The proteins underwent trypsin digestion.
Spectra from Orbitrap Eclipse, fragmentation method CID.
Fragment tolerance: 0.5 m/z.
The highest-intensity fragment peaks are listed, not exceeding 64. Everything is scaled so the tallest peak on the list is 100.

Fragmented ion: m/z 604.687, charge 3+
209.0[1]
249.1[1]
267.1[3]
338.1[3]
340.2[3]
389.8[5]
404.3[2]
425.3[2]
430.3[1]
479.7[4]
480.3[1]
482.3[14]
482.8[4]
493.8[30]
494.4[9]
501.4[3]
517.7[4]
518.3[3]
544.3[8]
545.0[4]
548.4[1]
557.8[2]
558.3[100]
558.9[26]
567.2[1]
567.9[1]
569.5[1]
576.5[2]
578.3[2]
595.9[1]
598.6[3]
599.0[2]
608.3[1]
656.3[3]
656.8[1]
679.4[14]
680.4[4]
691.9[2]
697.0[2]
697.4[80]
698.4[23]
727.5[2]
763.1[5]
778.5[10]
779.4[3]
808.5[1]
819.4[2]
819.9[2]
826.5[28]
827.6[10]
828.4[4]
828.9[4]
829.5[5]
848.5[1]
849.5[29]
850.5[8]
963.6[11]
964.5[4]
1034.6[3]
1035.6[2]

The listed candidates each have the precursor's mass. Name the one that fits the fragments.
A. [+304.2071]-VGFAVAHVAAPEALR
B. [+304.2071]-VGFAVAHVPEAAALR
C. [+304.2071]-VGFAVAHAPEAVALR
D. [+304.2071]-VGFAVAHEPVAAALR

Candidate D, [+304.2071]-VGFAVAHEPVAAALR. Matches (b and y ions) = 16 for A, 19 for B, 16 for C and 21 for D.

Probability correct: 99%
What each peak is:
  482.3 y9++
  493.8 b7++
  501.4 y5+
  517.7 y10++
  558.3 b8++
  656.3 b10++
  679.4 b4+
  697.4 y7+
  698.4 y7+ isotope
  727.5 b12++
  763.1 b13++
  778.5 b5+
  779.4 b5+ isotope
  826.5 y8+
  827.6 y8+ isotope
  849.5 b6+
  850.5 b6+ isotope
  963.6 y9+
  964.5 y9+ isotope
  1034.6 y10+
  1035.6 y10+ isotope